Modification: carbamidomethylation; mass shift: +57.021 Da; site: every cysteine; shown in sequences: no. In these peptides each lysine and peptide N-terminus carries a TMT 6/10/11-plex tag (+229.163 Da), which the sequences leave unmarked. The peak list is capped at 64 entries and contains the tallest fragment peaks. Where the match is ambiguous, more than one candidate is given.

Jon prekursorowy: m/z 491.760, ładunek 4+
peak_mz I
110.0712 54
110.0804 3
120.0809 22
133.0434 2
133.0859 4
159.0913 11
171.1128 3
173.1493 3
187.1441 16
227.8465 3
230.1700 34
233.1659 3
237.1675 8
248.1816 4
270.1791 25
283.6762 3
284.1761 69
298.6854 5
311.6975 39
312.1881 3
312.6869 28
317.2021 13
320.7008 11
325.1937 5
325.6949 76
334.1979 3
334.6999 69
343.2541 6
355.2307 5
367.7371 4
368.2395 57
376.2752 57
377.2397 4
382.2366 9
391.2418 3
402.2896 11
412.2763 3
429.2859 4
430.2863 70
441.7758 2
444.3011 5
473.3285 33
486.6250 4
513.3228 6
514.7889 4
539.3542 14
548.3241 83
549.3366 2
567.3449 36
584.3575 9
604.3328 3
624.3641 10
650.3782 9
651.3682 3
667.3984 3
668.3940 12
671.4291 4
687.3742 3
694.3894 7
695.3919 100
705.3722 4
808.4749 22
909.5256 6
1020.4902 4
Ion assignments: [(376.28, "y(1)"), (473.33, "y(2)"), (237.17, "y(2)^2+"), (671.43, "y(4)"), (343.25, "b(1)"), (444.30, "b(2)"), (604.33, "b(3)"), (1020.49, "b(7)"), (687.37, "b(4)-H2O"), (133.04, "immonium C(cam)"), (159.09, "immonium W"), (230.17, "whole tag")]
Top candidate: ITCTEEGWSPTPK
Confidence: strong
Calculated monoisotopic mass: 1963.0127 Da
Explained intensity: 15%
Cleavages seen: 7 of 12
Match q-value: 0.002

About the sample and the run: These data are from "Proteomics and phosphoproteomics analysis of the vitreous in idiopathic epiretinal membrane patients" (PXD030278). The sample was prepared from Homo sapiens. The sample: material: vitreous humor. Protease: trypsin. Instrument: Orbitrap Exploris 480; fragmentation: HCD.